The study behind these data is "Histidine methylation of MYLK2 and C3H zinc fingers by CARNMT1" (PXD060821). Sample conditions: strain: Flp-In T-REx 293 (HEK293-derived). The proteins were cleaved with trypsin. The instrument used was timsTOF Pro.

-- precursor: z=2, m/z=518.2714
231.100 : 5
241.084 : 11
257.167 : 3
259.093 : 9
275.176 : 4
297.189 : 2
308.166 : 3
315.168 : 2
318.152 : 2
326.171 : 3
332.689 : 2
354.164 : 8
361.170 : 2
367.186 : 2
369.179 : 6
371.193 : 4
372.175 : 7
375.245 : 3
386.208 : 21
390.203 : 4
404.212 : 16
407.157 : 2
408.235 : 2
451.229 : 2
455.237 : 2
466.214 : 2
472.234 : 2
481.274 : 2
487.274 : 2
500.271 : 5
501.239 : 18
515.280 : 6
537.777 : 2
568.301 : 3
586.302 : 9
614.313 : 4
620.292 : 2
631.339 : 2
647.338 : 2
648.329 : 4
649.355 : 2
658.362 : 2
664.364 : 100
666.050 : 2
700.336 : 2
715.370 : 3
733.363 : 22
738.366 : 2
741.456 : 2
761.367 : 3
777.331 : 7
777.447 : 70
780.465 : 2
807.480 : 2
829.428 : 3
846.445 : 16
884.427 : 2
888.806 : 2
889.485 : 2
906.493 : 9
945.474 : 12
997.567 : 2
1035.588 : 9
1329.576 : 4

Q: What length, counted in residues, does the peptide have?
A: The peptide is 8 residues long.

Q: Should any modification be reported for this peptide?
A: No modification to report.

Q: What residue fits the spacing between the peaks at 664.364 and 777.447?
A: That is a gap of 113.083, so it matches leucine or isoleucine (L/I) (residue mass 113.084).

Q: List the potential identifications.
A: EELFIEQK, high

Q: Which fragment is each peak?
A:
664.364	y5
777.447	y6
386.208	y3-H2O
501.239	b4-H2O
404.212	y3
241.084	b2-H2O
906.493	y7
259.093	b2
354.164	b3-H2O
372.175	b3
500.271	y4-NH3
231.100	a2
371.193	int(IEQ)
390.203	int(ELF)
614.313	b5-H2O
761.367	b6
332.689	y5^2+
647.338	y5-NH3

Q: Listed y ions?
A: y3, y5, y6 and y7.